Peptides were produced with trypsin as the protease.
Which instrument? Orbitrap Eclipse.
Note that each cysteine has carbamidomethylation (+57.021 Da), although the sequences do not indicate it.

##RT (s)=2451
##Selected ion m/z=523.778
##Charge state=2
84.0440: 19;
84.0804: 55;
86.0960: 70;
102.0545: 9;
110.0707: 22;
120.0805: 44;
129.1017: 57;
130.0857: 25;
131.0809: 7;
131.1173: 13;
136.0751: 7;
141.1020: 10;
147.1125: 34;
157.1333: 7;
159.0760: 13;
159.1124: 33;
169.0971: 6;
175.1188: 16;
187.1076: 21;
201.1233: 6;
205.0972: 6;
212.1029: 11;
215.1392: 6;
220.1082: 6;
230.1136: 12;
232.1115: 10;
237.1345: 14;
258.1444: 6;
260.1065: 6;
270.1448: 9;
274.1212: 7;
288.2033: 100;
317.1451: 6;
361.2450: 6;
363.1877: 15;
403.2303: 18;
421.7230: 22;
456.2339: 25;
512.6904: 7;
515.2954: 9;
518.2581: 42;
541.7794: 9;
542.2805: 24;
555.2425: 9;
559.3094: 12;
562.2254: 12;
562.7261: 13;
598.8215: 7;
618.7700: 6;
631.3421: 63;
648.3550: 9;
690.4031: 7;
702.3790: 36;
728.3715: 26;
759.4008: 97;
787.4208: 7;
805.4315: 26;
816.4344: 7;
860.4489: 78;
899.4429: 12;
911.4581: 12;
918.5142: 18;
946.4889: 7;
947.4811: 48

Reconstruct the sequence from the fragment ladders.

With a charge of 2+, the precursor at m/z 523.778 amounts to 1045.541 Da as a neutral molecule.

Start at 19.018 (water plus a proton) and follow the y series from the C-terminus:
y1 175.1188: +156.1010 = R
y2 288.2033: +113.0845 = L/I
y3 403.2303: +115.0270 = D
y4 518.2581: +115.0278 = D
y5 631.3421: +113.0840 = L/I
y6 702.3790: +71.0369 = A
y7 759.4008: +57.0218 = G
y8 860.4489: +101.0481 = T
y9 947.4811: +87.0322 = S
The whole peptide (MH+) lies 99.07 above the last y ion, matching V

Matched to VSTGALDDIR, 1045.540 Da calc. These steps cannot tell L from I.

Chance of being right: 0.99
Peak labels: y1 +R 175.1188; y2 +I 288.2033; y3 +D 403.2303; y4 +D 518.2581; y5 +L 631.3421; y6 +A 702.3790; y7 +G 759.4008; y8 +T 860.4489; y9 +S 947.4811; b2 +VS 187.1076; y8-H2O++ 421.7230; b2-H2O 169.0971; b3-H2O 270.1448; a2 159.1124; TG-CO internal 131.0809; TG internal 159.0760; TGA-H2O internal 212.1029; TGA internal 230.1136; STGA internal 317.1451; immonium L/I 86.0960